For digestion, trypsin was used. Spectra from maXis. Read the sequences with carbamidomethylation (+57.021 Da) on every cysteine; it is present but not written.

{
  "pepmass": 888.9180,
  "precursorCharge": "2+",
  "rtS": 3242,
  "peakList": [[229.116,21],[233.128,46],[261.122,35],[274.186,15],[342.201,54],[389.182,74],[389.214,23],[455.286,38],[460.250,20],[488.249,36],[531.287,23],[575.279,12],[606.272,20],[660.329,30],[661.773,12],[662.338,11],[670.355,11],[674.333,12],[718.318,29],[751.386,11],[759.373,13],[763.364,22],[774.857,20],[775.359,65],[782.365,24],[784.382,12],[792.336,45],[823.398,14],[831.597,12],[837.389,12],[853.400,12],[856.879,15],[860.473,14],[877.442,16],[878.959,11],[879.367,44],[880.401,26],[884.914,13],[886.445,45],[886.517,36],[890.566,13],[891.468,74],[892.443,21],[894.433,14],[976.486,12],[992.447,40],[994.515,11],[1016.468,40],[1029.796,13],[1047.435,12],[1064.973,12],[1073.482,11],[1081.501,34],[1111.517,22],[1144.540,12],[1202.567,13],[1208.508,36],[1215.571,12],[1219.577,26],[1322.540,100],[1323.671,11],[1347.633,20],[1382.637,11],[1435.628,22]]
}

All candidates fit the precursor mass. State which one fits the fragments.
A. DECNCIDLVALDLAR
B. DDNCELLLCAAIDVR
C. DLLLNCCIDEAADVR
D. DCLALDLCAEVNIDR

Candidate C.

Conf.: 99%
Identified fragments: b2 at 229.116, y2 at 274.186, b3 at 342.201, y3 at 389.214, b4 at 455.286, y4 at 460.250, y5 at 531.287, y6 at 660.329, y11²⁺ at 661.773, y12²⁺ at 718.318, y13²⁺ at 774.857, y7 at 775.359, precursor-NH3²⁺ at 880.401, y10 at 1208.508, y11 at 1322.540, y12 at 1435.628
Another precursor seems to contribute: GVNPDEAVAYGAAVQGGILSGEGGDETK [z=3] - y6 at 606.272, b8 at 782.365, y8 at 792.336, b9 at 853.400, y9 at 879.367, y10 at 992.447, b10 at 1016.468, b11 at 1073.482, y13 at 1219.577, y14 at 1347.633